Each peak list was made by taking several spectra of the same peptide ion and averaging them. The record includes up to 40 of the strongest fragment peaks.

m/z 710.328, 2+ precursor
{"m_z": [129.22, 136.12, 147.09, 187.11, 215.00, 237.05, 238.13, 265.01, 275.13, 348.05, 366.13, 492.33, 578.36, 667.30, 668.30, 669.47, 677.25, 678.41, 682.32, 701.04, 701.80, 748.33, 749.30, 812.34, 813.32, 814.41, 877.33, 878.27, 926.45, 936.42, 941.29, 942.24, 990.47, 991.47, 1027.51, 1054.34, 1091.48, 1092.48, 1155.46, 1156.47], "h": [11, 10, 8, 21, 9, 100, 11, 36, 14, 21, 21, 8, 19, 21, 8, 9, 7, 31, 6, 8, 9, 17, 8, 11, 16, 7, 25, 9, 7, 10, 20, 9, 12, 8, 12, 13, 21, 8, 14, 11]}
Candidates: {"TYTIEAM[+15.9949]M[+15.9949]GDKK": 0.99}
Cleavages seen: 6 of 11
Ions assigned:
m/z 147.09: y1
m/z 275.13: y2
m/z 812.34: y7
m/z 941.29: y8
m/z 1054.34: y9
m/z 1155.46: y10
m/z 578.36: y10++
m/z 265.01: b2
m/z 366.13: b3
m/z 348.05: b3-H2O
m/z 237.05: a2
m/z 136.12: Y immonium
m/z 942.24: y8 M+1
m/z 1156.47: y10 M+1

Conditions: The sample was prepared from Zea mays. Fragmented using HCD. The fragment scans are low resolution (about ±0.5 m/z).